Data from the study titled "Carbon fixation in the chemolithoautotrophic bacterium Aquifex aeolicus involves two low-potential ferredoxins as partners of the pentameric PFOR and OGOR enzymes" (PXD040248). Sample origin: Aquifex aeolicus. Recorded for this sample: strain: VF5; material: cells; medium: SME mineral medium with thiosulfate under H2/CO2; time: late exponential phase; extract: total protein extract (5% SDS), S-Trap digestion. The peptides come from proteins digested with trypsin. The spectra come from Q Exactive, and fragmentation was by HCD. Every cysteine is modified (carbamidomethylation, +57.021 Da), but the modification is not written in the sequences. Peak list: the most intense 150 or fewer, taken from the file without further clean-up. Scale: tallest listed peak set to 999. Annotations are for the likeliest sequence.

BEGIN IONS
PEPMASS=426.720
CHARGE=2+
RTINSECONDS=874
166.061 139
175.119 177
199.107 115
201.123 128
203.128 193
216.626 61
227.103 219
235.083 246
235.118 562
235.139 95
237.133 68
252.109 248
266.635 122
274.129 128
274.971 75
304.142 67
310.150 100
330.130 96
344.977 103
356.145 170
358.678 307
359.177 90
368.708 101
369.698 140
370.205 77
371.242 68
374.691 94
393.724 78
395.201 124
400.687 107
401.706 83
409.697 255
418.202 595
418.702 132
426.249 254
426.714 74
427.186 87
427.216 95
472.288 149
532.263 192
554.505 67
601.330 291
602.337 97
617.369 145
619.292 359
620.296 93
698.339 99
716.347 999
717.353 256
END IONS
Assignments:
- y1, 175.119
- b2-NH3, 235.083
- b2, 252.109
- y6^2, 369.698
- parent-NH3^2, 418.202
- parent-NH3^2 iso1, 418.702
- internal-ESPL, 427.216
- y4, 472.288
- y5, 601.330
- y5 iso1, 602.337
Proposed peptide: NHESPLR
Estimated probability: 95%
Molecular formula: C35H57N13O12 | Calculated monoisotopic mass: 851.4250 Da | Cleavages seen: 4 of 6 | Source protein: GDP-mannose 4,6-dehydratase (rfbD, O67175) | Residues whose order the peaks leave open: S4-L6